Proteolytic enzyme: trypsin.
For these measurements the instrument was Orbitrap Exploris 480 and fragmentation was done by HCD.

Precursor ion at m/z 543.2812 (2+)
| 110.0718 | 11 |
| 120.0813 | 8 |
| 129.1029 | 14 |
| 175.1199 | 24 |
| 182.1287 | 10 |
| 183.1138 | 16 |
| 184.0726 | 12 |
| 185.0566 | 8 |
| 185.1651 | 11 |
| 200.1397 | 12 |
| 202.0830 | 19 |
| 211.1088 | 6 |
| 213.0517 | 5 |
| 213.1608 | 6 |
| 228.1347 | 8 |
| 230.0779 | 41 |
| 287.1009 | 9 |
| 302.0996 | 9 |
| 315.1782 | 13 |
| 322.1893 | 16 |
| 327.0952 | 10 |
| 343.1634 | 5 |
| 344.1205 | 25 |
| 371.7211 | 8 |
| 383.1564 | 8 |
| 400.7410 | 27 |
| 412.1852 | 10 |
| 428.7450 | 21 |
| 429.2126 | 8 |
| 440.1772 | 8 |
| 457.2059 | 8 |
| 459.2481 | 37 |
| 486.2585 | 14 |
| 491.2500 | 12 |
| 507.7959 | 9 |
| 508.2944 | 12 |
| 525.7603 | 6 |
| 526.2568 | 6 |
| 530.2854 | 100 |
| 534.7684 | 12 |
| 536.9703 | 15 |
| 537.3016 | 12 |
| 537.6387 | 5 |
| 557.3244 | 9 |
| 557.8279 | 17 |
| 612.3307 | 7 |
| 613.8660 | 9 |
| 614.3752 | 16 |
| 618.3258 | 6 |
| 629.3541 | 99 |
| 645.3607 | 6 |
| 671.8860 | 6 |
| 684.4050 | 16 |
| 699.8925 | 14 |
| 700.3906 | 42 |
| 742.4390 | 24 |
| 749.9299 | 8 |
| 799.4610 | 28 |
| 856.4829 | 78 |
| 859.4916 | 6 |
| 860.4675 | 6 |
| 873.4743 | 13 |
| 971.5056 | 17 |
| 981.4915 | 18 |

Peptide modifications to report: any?
No, none.

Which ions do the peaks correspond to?
175.1199 = y1; 322.1893 = y2; 459.2481 = y3; 530.2854 = y4; 629.3541 = y5; 315.1782 = y5(2+); 742.4390 = y6; 371.7211 = y6(2+); 799.4610 = y7; 856.4829 = y8; 428.7450 = y8(2+); 971.5056 = y9; 486.2585 = y9(2+); 230.0779 = b2; 287.1009 = b3; 344.1205 = b4; 457.2059 = b5; 612.3307 = y5-NH3; 213.0517 = b2-NH3; 327.0952 = b4-NH3; 440.1772 = b5-NH3; 202.0830 = a2; 429.2126 = a5; 534.7684 = precursor-NH3(2+); 185.1651 = LV-CO internal; 213.1608 = LV internal; 228.1347 = GGL internal; 343.1634 = DGGL internal; 110.0718 = imm(H); 120.0813 = imm(F)

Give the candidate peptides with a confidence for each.
1. NDGGLVAHFR (99%)

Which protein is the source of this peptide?
3-isopropylmalate dehydratase small subunit (leuD, A0A1M6IT39, Desulfofundulus thermosubterraneus), residues 149 to 158.

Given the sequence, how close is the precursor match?
That is an error of +5.9 ppm, since the calculated m/z is 543.2780.

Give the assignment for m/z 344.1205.
m/z 344.1205 is identified as b4, representing the first 4 residues (NDGG), charge 1+.